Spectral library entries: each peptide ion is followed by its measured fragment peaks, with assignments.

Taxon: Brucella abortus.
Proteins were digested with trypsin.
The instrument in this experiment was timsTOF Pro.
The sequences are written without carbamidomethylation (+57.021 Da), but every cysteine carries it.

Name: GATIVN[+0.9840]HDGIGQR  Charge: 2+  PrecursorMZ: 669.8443
222.086; 3,
223.157; 4,
230.113; 7 <b3>,
254.097; 5,
297.189; 4,
311.176; 4,
315.130; 4,
325.187; 9 <b4-H2O>,
343.194; 12 <b4>,
360.202; 3 <y3>,
363.160; 5,
368.220; 5,
369.248; 3,
411.707; 4,
434.170; 3,
434.648; 4,
440.717; 4,
457.733; 5,
469.253; 4,
477.155; 5,
490.242; 3 <b10²⁺>,
494.230; 4,
498.746; 12 <y9²⁺>,
507.734; 4,
529.773; 5,
530.304; 7 <y5>,
531.308; 9,
533.252; 4,
555.288; 4 <y10²⁺>,
582.304; 3,
596.807; 4 <y11-H2O²⁺>,
605.804; 5 <y11²⁺>,
614.288; 3,
620.240; 4,
620.804; 4,
624.139; 4,
630.349; 4,
634.300; 6,
635.772; 5,
640.248; 3,
643.771; 3,
645.336; 5 <y6>,
648.771; 4,
653.332; 4,
660.835; 5 <prec-H2O²⁺>,
661.342; 6 <prec-H2O²⁺ 13C>,
661.829; 7,
661.847; 9 <prec-H2O²⁺ 13C2>,
706.305; 6,
716.360; 4,
725.390; 4,
777.234; 3,
782.383; 4 <y7>,
782.399; 15,
819.377; 3,
833.434; 4,
897.421; 35 <y8>,
943.525; 4,
979.476; 9 <b10>,
996.485; 16 <y9>,
1033.534; 4,
1109.574; 5 <y10>,
1338.675; 100 <prec>,
1339.573; 16
Est. probability: 0.99